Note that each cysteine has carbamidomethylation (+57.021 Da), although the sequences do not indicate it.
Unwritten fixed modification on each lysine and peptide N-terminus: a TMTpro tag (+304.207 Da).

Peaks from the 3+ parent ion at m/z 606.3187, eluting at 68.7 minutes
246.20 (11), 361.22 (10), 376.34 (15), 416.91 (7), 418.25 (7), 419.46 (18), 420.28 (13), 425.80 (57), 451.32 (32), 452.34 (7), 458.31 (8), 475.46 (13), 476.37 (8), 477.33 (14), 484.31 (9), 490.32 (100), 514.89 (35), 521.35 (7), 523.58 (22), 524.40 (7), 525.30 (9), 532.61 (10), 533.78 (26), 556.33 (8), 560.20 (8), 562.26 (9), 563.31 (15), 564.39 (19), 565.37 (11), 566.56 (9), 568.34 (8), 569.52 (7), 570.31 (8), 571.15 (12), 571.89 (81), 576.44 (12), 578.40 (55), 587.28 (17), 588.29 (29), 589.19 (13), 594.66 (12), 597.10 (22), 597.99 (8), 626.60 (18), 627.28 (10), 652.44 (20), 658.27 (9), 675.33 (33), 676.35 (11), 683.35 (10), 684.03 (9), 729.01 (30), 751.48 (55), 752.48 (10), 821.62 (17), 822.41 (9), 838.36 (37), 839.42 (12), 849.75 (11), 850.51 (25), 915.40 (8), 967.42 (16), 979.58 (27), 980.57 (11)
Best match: YALVVEYANEDAR
Match probability: 0.99
Modifications: only the fixed ones
Molecular formula: C75[13C]7H126N18[15N]2O26
Precursor error: +0.8 ppm
Matched intensity: 50%
Backbone bonds with an ion: 7 of 12
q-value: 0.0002
Protein's organism: Homo sapiens
Observed mass: 1815.934 Da
Residues whose order the peaks leave open: Y1-L3, A8-E10, A12-R13
Peak labels: y2 +AR = 246.20, y3 +D = 361.22, y7 = 838.36, y8 +E = 967.42, y8 2+ = 484.31, y9 2+ +V = 533.78, b3 +YAL = 652.44, b4 +V = 751.48, b5 +V = 850.51, b5 2+ = 425.80, b6 +E = 979.58, b7 2+ +Y = 571.89, b10 2+ +ANE = 729.01, y5-NH3 = 587.28, y6-NH3 = 658.27, b2-H2O = 521.35, y4 or b6 2+ = 490.32, y6 or y12 2+ = 675.33, b4 iso1 = 752.48, y7 iso1 = 839.42, b6 iso1 = 980.57

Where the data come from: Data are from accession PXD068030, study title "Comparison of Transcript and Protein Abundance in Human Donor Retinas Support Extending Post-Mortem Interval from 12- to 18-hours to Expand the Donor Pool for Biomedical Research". Material from Homo sapiens was analysed. Conditions of this sample: material: retina (macular punch inferior to fovea); mixed in multiplex: post-mortem interval 12 h and 18 h, 7 donors; fraction: high pH fraction 21% acetonitrile. Digested with trypsin. The instrument in this experiment was Orbitrap Eclipse; ions were fragmented by CID. The fragment scans are low resolution (about ±0.5 m/z).